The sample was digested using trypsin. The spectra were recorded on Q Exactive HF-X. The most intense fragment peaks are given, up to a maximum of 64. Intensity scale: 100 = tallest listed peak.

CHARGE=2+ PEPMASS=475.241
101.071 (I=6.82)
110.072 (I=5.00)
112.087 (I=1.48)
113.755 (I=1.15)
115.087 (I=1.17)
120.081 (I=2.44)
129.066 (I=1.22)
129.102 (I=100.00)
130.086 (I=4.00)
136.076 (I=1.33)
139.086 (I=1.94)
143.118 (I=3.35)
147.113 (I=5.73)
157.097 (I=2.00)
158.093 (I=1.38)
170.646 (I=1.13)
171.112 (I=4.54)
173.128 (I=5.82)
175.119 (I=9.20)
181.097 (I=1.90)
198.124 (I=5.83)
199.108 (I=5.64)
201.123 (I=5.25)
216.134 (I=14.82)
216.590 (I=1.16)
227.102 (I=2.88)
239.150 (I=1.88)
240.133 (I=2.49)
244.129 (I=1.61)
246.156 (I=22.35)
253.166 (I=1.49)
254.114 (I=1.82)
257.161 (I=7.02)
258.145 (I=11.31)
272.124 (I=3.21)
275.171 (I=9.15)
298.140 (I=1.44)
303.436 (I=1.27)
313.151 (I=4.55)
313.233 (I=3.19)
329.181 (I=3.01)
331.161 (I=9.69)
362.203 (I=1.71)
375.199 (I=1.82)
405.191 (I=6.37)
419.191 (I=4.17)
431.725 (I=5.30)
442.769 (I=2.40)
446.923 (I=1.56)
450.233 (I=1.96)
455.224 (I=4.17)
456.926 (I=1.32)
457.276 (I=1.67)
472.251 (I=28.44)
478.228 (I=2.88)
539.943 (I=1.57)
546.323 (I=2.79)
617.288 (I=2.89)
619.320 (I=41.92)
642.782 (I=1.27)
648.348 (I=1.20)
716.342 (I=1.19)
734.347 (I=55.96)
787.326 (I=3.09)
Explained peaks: 112.087 is Imm-R-NH3 | 120.081 is Imm-F | 158.093 is y1-NH3 | 175.119 is y1 | 198.124 is b2-H2O | 199.108 is b2-NH3 | 216.134 is b2 | 227.102 is int PE | 244.129 is int KD | 246.156 is y2 | 298.140 is int PEA | 313.151 is b3-H2O | 331.161 is b3 | 375.199 is y3 | 431.725 is y7++ | 450.233 is a4 | 455.224 is y4-NH3 | 472.251 is y4 | 478.228 is b4 | 619.320 is y5 | 716.342 is y6-H2O | 734.347 is y6
Putative peptide: SKDFPEAR
Match probability: 99%
Chemical formula: C41H64N12O14
Explained intensity: 50%
Cleavages seen: 7 of 7
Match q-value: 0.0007
Measured neutral mass: 948.467 Da